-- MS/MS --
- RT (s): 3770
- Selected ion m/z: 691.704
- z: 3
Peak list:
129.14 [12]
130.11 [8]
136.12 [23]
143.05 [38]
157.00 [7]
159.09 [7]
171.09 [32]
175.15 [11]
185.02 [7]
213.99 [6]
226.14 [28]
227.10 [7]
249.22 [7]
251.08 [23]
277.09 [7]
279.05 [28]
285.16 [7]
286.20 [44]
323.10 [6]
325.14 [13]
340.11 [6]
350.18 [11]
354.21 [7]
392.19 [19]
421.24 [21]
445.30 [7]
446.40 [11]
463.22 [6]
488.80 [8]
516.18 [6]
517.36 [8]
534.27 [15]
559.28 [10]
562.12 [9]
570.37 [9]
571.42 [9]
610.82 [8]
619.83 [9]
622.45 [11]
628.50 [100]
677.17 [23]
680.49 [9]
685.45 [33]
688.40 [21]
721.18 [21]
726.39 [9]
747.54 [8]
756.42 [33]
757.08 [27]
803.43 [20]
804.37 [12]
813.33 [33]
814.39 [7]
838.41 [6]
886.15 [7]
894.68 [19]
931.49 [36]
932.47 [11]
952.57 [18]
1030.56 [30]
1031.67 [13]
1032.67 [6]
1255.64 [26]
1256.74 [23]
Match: VADYLAANPQVKDELTAVR 99%
Modified residues: none
Chemical formula: C91H149N25O30
Calculated monoisotopic mass: 2072.0902 Da
Cleavages seen: 13 of 18
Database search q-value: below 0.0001
Residues the ladder does not order: V1-A2, P9-Q10, L15-V18
Identified fragments: imm. Y at 136.12; a2 at 143.05; y1-H2O at 157.00; b2 at 171.09; y1 at 175.15; b3 at 286.20; a5 at 534.27; y5 at 559.28; b5 at 562.12; y11-NH3(2+) or y11-H2O(2+) at 619.83; y11(2+) at 628.50; y12(2+) at 685.45; y6 at 688.40; y13(2+) at 721.18; y14-H2O(2+) at 747.54; y14(2+) at 756.42; y7 at 803.43; y7 iso1 at 804.37; y15(2+) at 813.33; y16(2+) at 894.68; y8 at 931.49; y8 iso1 at 932.47; y9 at 1030.56; y9 iso1 at 1031.67; y11 at 1255.64; y11 iso1 at 1256.74

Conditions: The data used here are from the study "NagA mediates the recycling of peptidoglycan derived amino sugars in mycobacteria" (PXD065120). Species of origin: Mycolicibacterium smegmatis. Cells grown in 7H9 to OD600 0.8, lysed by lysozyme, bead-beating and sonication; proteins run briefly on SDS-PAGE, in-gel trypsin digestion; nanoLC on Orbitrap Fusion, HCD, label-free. The peptides come from proteins digested with trypsin. Spectra from Orbitrap Fusion. Fragments were measured at unit resolution, so match them within 0.5 m/z.